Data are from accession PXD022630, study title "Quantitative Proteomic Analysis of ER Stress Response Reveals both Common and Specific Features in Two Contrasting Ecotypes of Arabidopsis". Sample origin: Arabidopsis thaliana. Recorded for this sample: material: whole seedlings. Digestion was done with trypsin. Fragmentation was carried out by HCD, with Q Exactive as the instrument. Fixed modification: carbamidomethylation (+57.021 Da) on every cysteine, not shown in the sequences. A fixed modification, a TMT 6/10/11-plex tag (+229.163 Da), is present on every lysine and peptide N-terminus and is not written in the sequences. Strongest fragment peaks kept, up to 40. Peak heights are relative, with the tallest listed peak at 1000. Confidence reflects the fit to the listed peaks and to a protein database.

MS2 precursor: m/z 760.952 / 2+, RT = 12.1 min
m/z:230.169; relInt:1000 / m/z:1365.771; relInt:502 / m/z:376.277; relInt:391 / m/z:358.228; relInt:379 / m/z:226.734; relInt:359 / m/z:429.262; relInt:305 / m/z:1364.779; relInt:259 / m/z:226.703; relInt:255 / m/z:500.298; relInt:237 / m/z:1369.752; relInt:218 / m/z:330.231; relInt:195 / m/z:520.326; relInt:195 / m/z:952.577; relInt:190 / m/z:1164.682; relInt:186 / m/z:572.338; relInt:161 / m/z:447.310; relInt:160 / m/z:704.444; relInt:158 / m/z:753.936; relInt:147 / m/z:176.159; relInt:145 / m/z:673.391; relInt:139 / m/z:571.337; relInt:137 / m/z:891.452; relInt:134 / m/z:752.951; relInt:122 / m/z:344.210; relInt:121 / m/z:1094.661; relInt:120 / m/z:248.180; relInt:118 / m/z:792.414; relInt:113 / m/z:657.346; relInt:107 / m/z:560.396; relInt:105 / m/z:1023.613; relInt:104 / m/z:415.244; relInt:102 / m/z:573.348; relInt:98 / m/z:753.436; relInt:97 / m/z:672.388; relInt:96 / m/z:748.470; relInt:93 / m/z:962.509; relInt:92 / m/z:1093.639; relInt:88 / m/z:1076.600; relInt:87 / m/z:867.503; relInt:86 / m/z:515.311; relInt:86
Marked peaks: y1 +K (376.28), y2 +A (447.31), y3 +L (560.40), y5 +TS (748.47), b1 +Q (358.23), b2 +A (429.26), b3 +A (500.30), b4 +A (571.34), b5 +T (672.39), y10-H2O 2+ (573.35), a1 (330.23), intact tag (230.17)
Candidates: {"QAAATTTSLAK": 0.99}
Modifications: only the fixed ones; Molecular formula: C60[13C]8H119N15[15N]2O21; Theoretical neutral mass: 1519.8976 Da; Matched intensity: 42%; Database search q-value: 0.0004; Neutral mass: 1519.889 Da; Order taken from the database: T7-S8